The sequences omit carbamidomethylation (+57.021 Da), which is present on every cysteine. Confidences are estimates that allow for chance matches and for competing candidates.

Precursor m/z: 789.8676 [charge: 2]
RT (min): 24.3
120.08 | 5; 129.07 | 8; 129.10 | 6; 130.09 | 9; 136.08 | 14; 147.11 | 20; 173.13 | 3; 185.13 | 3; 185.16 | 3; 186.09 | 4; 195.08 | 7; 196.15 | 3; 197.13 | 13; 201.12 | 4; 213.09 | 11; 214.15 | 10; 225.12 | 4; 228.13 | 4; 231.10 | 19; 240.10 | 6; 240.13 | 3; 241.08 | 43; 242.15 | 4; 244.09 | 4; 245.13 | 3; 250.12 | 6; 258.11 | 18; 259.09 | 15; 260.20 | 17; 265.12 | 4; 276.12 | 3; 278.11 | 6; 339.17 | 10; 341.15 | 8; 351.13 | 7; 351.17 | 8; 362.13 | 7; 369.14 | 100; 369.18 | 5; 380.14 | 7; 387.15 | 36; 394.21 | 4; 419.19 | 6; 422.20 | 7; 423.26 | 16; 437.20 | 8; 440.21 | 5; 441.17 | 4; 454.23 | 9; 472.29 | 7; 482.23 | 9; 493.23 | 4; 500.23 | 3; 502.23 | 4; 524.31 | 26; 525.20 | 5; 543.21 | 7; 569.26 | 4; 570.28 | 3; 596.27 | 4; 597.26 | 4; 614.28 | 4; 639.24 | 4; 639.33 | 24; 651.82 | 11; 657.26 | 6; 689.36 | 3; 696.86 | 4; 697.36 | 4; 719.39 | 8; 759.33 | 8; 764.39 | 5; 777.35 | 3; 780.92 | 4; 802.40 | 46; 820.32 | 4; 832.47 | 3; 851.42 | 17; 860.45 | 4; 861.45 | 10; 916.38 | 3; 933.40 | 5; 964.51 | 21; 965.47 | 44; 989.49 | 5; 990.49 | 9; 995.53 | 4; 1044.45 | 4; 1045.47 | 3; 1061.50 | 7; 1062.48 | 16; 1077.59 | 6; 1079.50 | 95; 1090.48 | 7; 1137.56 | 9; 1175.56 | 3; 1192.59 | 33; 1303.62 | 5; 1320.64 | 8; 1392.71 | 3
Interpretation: EEQINYYDTYIK
How sure: 0.99
Modified residues: none
Chemical formula: C72H103N15O25
Calculated mass: 1577.7250 Da
Bond coverage: 10 of 11
Source protein: Ras GTPase-activating-like protein IQGAP2 (IQGAP2, Q13576)
Organism: Homo sapiens
Observed mass: 1577.721 Da
Stretches of unproven order: none
Peaks accounted for:
129.10	y1-H2O
130.09	y1-NH3
136.08	immonium Y
147.11	y1
214.15	QI-CO internal
228.13	IN internal
231.10	a2
240.10	EQ-H2O internal
241.08	b2-H2O
242.15	QI internal
250.12	NY-CO internal
258.11	EQ internal
259.09	b2
260.20	y2
265.12	TY internal
278.11	NY internal
362.13	YDT-H2O internal
369.14	b3-H2O
380.14	YDT internal
387.15	b3
423.26	y3
482.23	b4-H2O
493.23	DTYI internal
500.23	b4
524.31	y4
543.21	YYDT internal
596.27	b5-H2O
597.26	b5-NH3
614.28	b5
639.33	y5
651.82	y10-H2O 2+
759.33	b6-H2O
777.35	b6
802.40	y6
965.47	y7
1061.50	y8-H2O
1062.48	y8-NH3
1079.50	y8
1175.56	y9-NH3
1192.59	y9
1303.62	y10-NH3
1320.64	y10

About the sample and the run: The origin of the sample is Homo sapiens. The sample: run type: fraction series; strain: Hep3B; material: cells; health: hepatocellular carcinoma; method: Q Exactive, data-dependent LC-MS/MS; fraction: fraction 21. Which fragmentation method? HCD.